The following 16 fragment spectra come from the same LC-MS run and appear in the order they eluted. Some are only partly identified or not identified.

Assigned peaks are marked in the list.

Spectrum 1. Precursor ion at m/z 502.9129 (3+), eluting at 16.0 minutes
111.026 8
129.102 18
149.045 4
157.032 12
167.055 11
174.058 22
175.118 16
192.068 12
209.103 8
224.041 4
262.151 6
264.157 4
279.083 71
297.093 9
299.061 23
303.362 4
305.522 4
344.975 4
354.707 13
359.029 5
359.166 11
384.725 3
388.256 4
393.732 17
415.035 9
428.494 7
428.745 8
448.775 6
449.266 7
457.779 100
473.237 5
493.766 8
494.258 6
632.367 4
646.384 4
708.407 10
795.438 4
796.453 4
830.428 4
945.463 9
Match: no confident match

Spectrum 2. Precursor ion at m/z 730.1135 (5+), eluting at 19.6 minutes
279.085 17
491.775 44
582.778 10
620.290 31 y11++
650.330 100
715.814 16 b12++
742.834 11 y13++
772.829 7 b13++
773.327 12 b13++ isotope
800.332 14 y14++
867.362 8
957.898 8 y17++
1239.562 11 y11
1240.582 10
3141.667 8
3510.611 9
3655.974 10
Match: RQDDTDQGRQTENSTEDADC[Propionamide]APGHVEQNTSDR
Probability: 0.60
Lower-ranked matches: none

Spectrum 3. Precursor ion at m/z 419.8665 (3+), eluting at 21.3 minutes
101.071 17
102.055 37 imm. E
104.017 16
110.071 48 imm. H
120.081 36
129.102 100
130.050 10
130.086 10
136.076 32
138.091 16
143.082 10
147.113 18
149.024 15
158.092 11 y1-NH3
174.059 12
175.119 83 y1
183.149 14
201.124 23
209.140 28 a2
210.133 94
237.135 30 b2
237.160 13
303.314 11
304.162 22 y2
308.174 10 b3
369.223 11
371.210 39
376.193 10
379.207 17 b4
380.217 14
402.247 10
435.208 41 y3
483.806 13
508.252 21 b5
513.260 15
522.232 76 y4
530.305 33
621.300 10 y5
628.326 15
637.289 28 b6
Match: HVAAEEVSMER
Probability: 0.99
Lower-ranked matches: none

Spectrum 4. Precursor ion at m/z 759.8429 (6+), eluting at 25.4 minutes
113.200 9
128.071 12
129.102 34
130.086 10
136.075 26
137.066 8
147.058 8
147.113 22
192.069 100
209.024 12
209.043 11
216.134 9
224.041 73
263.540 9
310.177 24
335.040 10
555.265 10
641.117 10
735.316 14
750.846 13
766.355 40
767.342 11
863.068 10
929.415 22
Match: unknown

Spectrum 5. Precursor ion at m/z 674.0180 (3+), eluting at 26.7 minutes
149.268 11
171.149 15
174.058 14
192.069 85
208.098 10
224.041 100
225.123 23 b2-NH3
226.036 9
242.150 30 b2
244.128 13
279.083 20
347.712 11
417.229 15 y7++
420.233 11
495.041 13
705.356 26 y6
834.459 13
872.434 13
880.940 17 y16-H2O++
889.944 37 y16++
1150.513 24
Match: LQSTGNKTEDLKGIDC[Propionamide]VK
Probability: 0.60
Lower-ranked matches: none

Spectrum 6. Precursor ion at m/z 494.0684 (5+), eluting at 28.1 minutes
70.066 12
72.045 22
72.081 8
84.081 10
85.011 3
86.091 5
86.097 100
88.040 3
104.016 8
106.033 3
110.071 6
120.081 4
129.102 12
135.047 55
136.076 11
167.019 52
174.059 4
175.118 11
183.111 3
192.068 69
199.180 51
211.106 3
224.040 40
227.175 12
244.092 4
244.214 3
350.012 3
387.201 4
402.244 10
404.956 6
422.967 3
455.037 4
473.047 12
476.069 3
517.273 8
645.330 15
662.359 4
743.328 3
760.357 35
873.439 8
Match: no peptide assigned
Part of the spectrum fits: LLDQDLNR [z=2] - y1 175.12, b2 227.18, y3 402.24, y4 517.27, y5 645.33, y6 760.36, y7 873.44

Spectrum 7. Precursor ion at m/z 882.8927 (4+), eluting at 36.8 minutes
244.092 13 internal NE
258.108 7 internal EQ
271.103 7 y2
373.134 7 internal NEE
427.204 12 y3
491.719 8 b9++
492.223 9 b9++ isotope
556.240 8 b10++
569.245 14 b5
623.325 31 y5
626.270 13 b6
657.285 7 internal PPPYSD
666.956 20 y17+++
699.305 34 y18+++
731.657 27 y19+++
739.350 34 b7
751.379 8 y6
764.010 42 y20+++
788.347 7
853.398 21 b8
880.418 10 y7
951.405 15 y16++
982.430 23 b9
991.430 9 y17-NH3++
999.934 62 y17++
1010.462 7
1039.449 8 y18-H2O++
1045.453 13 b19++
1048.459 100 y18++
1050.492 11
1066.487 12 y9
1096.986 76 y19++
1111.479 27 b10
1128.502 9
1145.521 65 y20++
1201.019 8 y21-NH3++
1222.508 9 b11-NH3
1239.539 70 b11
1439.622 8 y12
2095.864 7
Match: GHPNYGLNEEQPPPPPYSDQAC[Propionamide]GEEQPVRHD
Probability: 0.99
Lower-ranked matches: none

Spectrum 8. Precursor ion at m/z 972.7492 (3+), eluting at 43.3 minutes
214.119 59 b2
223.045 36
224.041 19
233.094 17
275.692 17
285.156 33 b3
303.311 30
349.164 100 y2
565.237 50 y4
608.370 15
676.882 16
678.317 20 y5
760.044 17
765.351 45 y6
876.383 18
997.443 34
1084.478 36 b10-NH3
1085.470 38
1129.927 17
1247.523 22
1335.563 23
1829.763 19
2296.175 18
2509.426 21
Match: NVAC[Propionamide]KNGQTNC[Propionamide]YQSYSTM[Oxidation]SITDC[Propionamide]R
Probability: 0.90
Lower-ranked matches: none

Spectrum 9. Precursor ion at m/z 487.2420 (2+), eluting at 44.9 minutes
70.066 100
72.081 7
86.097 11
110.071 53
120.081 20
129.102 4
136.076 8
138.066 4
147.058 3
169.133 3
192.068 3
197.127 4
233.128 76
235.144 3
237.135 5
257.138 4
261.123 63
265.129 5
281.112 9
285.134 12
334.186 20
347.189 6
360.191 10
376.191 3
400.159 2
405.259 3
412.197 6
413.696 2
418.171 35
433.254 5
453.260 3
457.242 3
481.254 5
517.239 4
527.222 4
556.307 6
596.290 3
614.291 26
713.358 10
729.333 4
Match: no peptide assigned

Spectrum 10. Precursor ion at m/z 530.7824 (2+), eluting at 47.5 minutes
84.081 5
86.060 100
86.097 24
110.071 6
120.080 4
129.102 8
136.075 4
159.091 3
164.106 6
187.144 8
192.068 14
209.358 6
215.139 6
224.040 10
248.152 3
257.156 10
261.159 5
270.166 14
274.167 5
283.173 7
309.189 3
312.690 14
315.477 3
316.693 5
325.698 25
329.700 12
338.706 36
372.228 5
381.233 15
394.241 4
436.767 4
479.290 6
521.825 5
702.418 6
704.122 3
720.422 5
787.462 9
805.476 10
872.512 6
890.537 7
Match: unassigned

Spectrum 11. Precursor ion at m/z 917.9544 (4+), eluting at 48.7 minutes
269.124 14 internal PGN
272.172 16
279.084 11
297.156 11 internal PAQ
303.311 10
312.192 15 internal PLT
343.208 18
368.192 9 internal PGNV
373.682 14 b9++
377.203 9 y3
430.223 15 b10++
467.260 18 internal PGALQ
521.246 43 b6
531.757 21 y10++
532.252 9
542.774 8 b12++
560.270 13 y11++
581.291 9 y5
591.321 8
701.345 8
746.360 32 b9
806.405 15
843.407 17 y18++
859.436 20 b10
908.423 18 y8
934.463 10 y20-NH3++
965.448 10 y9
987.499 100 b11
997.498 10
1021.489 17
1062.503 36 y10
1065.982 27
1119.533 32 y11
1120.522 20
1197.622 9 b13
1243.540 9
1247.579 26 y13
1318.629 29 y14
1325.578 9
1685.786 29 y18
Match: HGAPSAPGALQPLTSSSAGPAQPGNVAGAGPGPTEGFTEK
Probability: 0.90
Lower-ranked matches: none

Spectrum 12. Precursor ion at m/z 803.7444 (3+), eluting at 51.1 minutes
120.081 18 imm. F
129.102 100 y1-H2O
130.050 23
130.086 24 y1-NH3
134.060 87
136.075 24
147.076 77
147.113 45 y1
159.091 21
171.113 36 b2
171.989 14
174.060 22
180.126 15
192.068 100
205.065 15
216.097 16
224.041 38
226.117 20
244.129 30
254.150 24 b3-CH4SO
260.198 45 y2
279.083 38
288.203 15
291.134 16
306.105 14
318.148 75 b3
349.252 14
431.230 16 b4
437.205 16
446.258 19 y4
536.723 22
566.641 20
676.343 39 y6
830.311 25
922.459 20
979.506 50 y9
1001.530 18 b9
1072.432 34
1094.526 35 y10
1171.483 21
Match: LGM[Oxidation]IVDKIDADKDGFVTEGELK
Probability: 0.90
Lower-ranked matches: none

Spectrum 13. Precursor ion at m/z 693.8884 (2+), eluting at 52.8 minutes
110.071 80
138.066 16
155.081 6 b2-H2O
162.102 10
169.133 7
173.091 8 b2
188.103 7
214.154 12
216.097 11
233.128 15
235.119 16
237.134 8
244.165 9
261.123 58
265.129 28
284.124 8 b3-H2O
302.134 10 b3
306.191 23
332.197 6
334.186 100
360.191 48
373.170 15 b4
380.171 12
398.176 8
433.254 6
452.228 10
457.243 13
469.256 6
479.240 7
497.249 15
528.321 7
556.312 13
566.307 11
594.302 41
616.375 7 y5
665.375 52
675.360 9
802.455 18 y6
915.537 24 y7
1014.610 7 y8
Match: ATEAVLWEALRK
Probability: 0.90
Lower-ranked matches: none

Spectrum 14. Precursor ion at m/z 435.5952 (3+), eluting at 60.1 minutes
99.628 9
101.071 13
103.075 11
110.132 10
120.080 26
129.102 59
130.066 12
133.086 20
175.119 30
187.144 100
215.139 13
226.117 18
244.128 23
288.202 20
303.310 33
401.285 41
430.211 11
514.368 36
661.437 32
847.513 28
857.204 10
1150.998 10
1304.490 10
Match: none found

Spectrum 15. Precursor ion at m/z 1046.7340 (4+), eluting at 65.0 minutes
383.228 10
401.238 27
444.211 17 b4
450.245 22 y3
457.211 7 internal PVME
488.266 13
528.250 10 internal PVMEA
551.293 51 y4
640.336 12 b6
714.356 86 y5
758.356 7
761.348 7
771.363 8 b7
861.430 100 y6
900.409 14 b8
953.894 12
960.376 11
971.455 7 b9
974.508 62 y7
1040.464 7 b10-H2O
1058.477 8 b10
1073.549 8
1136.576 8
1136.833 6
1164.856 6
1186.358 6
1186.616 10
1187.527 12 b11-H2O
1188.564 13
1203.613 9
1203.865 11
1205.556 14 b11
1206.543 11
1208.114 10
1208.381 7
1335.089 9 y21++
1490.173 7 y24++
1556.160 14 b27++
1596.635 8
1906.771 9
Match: LSDQPVMEASFPNVSSFEWVKDEEDEDVLFYTFQR
Probability: 0.90
Lower-ranked matches: none

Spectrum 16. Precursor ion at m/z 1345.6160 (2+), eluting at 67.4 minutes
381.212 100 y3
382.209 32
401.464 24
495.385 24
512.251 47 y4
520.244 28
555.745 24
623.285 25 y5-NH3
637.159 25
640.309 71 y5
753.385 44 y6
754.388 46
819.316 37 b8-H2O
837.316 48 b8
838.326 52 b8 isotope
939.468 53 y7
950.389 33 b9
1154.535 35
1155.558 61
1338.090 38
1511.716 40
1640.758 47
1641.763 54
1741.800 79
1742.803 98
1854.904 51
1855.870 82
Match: IDSDSDGFLTENELSQWIQMSFK
Probability: 0.90
Lower-ranked matches: none

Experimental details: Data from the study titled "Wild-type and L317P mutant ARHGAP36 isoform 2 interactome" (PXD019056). Origin (species): Mus musculus. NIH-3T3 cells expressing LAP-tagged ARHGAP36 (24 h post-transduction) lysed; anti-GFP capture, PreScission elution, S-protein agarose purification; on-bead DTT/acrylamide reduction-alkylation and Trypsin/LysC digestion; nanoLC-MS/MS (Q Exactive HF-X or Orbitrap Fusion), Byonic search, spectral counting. Sample conditions: strain: NIH-3T3; material: fibroblast cells; treatment: retroviral transduction of ARHGAP36-LAP; time: 24 hours after transduction; medium: DMEM with 10% calf serum; extract: LAP tandem affinity purification (anti-GFP and S-protein beads), on-bead digest. Enzyme used for proteolysis: trypsin.